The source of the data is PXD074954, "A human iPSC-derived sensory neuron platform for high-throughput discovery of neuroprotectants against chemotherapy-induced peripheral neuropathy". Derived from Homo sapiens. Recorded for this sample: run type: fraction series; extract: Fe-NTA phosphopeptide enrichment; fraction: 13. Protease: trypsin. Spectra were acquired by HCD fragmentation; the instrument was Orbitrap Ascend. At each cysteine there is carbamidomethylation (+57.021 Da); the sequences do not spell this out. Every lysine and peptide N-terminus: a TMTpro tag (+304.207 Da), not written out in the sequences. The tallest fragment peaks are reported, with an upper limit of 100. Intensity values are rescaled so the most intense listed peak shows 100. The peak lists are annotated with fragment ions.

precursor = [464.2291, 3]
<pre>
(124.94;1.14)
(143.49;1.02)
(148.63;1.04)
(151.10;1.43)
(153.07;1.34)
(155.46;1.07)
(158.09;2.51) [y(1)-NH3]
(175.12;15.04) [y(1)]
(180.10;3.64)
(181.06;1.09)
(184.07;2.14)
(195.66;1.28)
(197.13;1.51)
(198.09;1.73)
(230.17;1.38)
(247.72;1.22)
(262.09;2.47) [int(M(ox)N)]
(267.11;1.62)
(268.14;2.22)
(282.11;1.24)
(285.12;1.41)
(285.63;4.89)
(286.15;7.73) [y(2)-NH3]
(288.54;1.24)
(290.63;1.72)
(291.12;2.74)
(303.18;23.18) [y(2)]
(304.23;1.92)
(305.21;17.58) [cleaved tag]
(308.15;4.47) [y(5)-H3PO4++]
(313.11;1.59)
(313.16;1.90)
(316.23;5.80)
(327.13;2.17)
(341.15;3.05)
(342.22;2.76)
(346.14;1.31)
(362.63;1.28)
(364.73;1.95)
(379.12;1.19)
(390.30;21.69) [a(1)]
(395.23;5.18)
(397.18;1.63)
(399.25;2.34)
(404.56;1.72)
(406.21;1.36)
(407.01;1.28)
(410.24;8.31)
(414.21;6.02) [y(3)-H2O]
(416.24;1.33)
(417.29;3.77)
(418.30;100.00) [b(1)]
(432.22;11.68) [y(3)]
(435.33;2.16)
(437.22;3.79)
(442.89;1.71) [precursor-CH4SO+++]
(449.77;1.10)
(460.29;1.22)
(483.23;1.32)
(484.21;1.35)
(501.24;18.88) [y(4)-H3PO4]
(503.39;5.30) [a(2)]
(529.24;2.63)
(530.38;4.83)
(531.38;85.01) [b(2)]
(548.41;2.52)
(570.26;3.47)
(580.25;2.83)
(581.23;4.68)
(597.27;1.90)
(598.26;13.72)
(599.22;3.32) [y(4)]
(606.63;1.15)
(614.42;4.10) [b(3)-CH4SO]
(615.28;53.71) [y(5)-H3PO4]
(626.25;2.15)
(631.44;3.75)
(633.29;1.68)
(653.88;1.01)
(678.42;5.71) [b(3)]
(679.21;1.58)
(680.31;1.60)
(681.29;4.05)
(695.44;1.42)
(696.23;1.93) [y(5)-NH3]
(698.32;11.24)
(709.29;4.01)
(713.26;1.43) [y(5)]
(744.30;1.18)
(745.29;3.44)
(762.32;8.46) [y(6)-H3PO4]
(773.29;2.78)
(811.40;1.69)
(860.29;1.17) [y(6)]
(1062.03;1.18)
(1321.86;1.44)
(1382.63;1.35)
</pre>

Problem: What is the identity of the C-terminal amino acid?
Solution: Residue: arginine (R).

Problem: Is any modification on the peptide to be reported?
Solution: Yes. Mods: oxidation on M3 and phosphorylation on S5.

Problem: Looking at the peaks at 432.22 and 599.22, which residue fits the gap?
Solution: Gap 167.00: serine (S) with phosphorylation, residue mass 167.00.

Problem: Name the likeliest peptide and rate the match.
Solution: LLM(ox)NS(ph)EQR (secure, 99%)

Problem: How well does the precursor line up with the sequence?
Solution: Theoretical m/z 464.2289; mass error +0.5 ppm.

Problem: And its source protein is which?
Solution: Guided entry of tail-anchored proteins factor CAMLG (CAMLG, P49069), residues 36 to 43.

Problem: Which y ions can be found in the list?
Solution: y1, y2, y3, y4, y5 and y6.